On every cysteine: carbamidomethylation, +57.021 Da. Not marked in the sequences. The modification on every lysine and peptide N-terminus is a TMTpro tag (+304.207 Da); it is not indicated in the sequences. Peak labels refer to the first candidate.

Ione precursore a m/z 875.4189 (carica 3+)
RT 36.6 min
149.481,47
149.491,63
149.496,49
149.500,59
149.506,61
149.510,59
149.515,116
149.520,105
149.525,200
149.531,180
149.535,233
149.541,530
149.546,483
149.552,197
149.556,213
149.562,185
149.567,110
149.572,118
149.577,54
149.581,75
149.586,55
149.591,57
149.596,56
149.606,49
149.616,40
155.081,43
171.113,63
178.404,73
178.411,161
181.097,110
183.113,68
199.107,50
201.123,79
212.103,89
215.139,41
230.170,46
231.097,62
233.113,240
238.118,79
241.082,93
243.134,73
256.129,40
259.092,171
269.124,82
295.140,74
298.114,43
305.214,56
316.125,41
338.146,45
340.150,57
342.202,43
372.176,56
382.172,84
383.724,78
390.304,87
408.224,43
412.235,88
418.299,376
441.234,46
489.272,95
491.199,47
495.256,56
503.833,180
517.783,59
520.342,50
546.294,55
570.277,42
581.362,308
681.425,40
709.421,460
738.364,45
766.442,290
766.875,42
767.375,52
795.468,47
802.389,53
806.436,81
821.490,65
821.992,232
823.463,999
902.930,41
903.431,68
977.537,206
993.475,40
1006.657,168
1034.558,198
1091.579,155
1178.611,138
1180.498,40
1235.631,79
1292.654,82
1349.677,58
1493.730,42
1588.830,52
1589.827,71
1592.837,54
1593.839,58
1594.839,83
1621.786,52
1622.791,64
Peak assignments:
233.113 → y2 +VD
491.199 → y4 +EE
802.389 → y7 +PTI
418.299 → b1 +L
581.362 → b2 +Y
709.421 → b3 +Q
766.442 → b4 +G
823.463 → b5 +G
977.537 → b7 +PG
1034.558 → b8 +G
1091.579 → b9 +G
1178.611 → b10 +S
1235.631 → b11 +G
1292.654 → b12 +G
1349.677 → b13 +G
1493.730 → b15 +GS
1621.786 → b17 +GA
806.436 → b5-NH3
390.304 → a1
681.425 → a3
795.468 → a5
212.103 → int. GGP
238.118 → int. GPT-H2O
256.129 → int. GPT
269.124 → int. GGPG
372.176 → int. IEE
441.234 → int. PTIE
570.277 → int. PTIEE
305.214 → whole tag
1622.791 → b17 13C
Suggested sequence: LYQGGPGGGSGGGGSGASGGPTIEEVD (confidence 99%)
Molecular formula: C103[13C]7H171N29[15N]2O43; Backbone bonds with an ion: 17 of 26; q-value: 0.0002; From protein: Heat shock-related 70 kDa protein 2 (HSPA2, P54652); Residues: 613-639

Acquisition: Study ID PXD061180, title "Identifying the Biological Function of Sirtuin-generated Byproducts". The sample under study is from Homo sapiens. Sample conditions: strain: HCT116; material: cell lysate; extract: soluble fraction after 48-58 °C heat gradient; multiplexed treatments: water control, O-acetyl-ADP-ribose, ADP-ribose, nicotinamide, NAD, AMP (1 mM each). Proteolysis was carried out with trypsin. Spectra from Orbitrap Fusion Lumos, fragmentation method HCD.